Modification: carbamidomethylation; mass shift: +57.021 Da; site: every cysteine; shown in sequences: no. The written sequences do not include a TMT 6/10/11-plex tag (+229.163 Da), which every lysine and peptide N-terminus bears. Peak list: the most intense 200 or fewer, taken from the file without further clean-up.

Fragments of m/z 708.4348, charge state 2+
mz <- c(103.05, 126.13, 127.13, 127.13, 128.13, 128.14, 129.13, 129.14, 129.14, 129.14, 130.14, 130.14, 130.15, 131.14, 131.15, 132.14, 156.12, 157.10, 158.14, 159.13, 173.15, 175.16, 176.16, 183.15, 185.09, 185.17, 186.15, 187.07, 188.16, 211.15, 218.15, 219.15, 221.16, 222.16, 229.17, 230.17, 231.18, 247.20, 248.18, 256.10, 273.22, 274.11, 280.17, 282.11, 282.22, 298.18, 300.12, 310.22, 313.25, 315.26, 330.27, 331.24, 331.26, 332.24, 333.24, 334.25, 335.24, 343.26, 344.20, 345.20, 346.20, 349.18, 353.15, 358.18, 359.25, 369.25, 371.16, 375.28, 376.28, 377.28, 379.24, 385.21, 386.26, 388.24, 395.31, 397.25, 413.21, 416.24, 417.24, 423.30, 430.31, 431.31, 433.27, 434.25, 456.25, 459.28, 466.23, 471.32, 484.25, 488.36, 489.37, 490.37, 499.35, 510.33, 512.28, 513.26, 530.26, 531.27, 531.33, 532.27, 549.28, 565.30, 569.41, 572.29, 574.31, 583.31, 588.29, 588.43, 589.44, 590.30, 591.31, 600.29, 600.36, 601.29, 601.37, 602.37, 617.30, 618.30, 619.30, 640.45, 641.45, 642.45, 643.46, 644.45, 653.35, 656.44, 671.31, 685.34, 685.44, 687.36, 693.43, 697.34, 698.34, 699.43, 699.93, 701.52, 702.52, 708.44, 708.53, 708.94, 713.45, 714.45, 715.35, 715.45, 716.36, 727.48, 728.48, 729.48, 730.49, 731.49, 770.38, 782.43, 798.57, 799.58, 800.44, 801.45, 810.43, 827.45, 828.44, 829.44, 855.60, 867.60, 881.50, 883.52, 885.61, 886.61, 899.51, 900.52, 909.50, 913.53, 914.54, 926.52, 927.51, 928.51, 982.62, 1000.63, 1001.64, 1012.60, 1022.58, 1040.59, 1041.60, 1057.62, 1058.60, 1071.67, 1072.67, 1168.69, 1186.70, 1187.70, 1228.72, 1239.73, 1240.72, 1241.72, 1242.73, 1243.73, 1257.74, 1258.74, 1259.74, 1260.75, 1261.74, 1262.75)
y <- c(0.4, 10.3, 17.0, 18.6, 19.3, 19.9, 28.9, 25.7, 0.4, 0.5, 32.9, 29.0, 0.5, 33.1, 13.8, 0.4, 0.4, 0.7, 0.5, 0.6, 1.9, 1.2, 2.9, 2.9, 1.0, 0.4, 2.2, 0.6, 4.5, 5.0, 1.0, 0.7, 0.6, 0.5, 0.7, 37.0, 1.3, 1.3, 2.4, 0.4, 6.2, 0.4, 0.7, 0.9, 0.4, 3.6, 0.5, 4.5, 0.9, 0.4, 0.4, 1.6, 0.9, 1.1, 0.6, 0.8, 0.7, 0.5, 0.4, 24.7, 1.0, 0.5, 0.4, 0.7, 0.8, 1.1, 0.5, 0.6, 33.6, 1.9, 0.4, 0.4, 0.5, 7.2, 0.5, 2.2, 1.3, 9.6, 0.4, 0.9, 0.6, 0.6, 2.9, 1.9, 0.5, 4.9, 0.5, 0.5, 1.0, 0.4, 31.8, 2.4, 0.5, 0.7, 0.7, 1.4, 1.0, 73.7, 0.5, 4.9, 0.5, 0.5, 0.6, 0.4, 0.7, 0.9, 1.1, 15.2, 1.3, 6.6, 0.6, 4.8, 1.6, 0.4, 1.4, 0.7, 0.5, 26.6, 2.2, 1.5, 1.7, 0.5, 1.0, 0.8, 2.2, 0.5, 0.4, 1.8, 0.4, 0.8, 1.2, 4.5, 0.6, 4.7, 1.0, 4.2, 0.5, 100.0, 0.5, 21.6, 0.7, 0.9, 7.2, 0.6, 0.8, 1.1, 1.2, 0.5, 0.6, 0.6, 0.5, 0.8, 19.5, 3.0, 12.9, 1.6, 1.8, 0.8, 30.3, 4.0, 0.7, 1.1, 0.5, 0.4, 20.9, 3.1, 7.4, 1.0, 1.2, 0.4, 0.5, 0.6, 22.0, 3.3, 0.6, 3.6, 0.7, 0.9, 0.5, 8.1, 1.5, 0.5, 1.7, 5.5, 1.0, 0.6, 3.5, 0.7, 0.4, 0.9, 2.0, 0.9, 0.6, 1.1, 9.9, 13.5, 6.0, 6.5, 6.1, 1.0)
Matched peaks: tag reporter 126.13, tag reporter 127.13, tag reporter 127.13, tag reporter 128.13, tag reporter 128.14, tag reporter 129.13, tag reporter 129.14, tag reporter 129.14, tag reporter 129.14, tag reporter 130.14, tag reporter 130.14, tag reporter 130.15, tag reporter 131.14, tag reporter 131.15, tag reporter M+1 132.14, SP-CO internal 157.10, PL-CO internal 183.15, SP internal 185.09, AD internal 187.07, PL internal 211.15, cleaved tag 230.17, cleaved tag M+1 231.18, ADS-H2O internal 256.10, ADS internal 274.11, SPL-H2O internal 280.17, DSP-H2O internal 282.11, SPL internal 298.18, DSP internal 300.12, PLV internal 310.22, b1+ 345.20, b1+ M+1 346.20, y1-NH3+ 359.25, ADSP internal 371.16, y1+ 376.28, y1+ M+1 377.28, a2+ 388.24, SPLV internal 397.25, DSPL internal 413.21, b2+ 416.24, b2+ M+1 417.24, PLVL internal 423.30, y2+ 489.37, y2+ M+1 490.37, b3-H2O+ 513.26, b3+ 531.27, b3+ M+1 532.27, y3+ 588.43, y3+ M+1 589.44, a4+ 590.30, a4+ M+1 591.31, b4-H2O+ 600.29, b4-H2O+ M+1 601.29, b4+ 618.30, b4+ M+1 619.30, a5+ 687.36, b5-H2O+ 697.34, b5-H2O+ M+1 698.34, p-H2O++ 699.43, p-H2O++ M+1 699.93, y4+ 701.52, y4+ M+1 702.52, p++ 708.44, p++ M+1 708.94, b5+ 715.35, b5+ M+1 716.36, y5+ 798.57, y5+ M+1 799.58, a6+ 800.44, a6+ M+1 801.45, b6-H2O+ 810.43, b6+ 828.44, b6+ M+1 829.44, y6-H2O+ 867.60, y6+ 885.61, y6+ M+1 886.61, a7+ 899.51, a7+ M+1 900.52, b7-H2O+ 909.50, b7+ 927.51, b7+ M+1 928.51, y7-H2O+ 982.62, y7+ 1000.63, y7+ M+1 1001.64, a8+ 1012.60, b8-H2O+ 1022.58, b8+ 1040.59, b8+ M+1 1041.60, y8+ 1071.67, y8+ M+1 1072.67
Candidate: DADSPLVLK
Match probability: 99%
Explained intensity: 85%; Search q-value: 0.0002; Protein match: Tryptophanase (tnaA, Q24Q61); Neutral mass: 1414.855 Da

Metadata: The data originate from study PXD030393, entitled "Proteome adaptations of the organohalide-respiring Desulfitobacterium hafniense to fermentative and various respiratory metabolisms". Derived from Desulfitobacterium hafniense DCB-2. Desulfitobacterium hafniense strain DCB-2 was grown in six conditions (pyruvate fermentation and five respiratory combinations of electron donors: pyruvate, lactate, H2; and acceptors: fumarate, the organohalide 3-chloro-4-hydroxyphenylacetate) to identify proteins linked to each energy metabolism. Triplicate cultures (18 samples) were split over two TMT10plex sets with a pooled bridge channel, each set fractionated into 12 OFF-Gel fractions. Recorded for this sample: strain: DCB-2; material: cells; extract: OFF-Gel peptide fraction; fraction: 01. Digested with trypsin. The instrument was Orbitrap Fusion Lumos, and the fragmentation method was HCD.